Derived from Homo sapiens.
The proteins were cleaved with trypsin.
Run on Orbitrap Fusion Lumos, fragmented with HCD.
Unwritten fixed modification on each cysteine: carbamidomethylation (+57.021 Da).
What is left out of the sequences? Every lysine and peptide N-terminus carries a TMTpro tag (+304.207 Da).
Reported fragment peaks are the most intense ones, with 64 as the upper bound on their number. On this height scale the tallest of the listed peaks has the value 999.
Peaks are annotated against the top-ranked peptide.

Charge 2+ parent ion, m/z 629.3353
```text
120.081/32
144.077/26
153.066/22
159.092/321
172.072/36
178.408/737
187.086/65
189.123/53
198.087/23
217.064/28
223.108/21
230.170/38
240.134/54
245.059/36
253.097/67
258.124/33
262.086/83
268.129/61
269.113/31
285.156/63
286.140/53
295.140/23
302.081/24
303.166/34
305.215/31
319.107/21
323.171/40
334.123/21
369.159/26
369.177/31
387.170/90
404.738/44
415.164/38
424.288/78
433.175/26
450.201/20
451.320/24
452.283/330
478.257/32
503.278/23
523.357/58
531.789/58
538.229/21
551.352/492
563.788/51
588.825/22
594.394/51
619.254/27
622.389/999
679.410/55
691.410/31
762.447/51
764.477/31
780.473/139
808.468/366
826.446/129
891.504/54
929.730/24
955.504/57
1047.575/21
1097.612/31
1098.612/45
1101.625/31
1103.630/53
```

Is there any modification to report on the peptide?
Modified: yes (oxidation on M5).

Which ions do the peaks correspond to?
ion	m/z
y2	189.123
y3	303.166
y4	450.201
b1	452.283
b2	551.352
b3	622.389
b4	808.468
b5	955.504
y3-H2O	285.156
y3-NH3	286.140
y4-NH3	433.175
y5-NH3	619.254
b5-CH4SO	891.504
a1	424.288
a2	523.357
a3	594.394
a4	780.473
internal NG-CO	144.077
internal NG	172.072
internal AW	258.124
internal M[Oxidation]N	262.086
internal M[Oxidation]NG	319.107
internal WM[Oxidation]	334.123
immonium F	120.081
immonium W	159.092
whole tag	305.215

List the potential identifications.
1. FVAWM[Oxidation]NGL [0.99]

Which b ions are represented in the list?
b1, b2, b3, b4 and b5.

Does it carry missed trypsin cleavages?
No site was missed.